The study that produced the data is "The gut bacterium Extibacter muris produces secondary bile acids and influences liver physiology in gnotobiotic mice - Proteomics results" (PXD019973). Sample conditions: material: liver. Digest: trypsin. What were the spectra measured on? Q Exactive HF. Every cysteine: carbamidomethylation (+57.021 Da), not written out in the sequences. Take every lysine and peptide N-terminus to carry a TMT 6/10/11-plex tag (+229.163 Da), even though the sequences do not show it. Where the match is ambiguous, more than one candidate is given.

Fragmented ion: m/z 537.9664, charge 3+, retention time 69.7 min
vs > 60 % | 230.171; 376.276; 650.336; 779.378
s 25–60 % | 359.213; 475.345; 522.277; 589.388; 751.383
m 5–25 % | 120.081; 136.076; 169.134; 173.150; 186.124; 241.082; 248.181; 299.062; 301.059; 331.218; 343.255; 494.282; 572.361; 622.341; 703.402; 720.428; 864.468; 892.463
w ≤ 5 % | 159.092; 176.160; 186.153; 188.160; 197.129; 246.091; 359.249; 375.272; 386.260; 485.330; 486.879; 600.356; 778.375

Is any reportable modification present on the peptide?
No reportable modification.

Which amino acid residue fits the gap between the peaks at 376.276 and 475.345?
A residue mass of 99.068, that of valine (V), matches the observed gap of 99.069.

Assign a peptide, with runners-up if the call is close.
EYQELMNVK, 99%

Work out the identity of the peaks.
y1+ = 376.276, b4+ = 779.378, whole tag = 230.171, b3+ = 650.336, b2+ = 522.277, b1+ = 359.213, y3+ = 589.388, a4+ = 751.383, y2+ = 475.345, a3+ = 622.341, b5+ = 892.463, y4+ = 720.428, a2+ = 494.282, y3-NH3+ = 572.361, Imm-Y = 136.076, a1+ = 331.218, y4-NH3+ = 703.402, a5+ = 864.468, MN internal = 246.091, y1-NH3+ = 359.249

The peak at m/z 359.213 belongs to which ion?
That's b1+ at m/z 359.213, in other words the first residue (E), charge 1+.